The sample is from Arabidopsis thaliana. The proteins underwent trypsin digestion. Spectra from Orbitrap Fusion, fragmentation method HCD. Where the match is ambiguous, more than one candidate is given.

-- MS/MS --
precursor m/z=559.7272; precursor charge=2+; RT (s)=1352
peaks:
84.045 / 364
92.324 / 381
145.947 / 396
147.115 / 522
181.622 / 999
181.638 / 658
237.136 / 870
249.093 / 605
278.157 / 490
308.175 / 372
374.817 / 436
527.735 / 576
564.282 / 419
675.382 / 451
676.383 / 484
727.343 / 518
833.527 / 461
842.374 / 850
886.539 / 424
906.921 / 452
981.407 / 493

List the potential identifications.
M[Oxidation]EDYNTAMK
Assignment confidence: secure

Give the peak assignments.
84.045 Imm-E-18, 147.115 y1, 249.093 a2, 278.157 y2, 527.735 parent-64^2, 564.282 y5, 727.343 y6, 842.374 y7

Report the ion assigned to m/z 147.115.
The peak at m/z 147.115 belongs to y1, i.e. the last residue (K), charge 1+.

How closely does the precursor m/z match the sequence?
A theoretical m/z of 559.7283 puts the error at -1.9 ppm.

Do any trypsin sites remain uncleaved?
No missed sites.

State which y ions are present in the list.
y1, y2, y5, y6 and y7.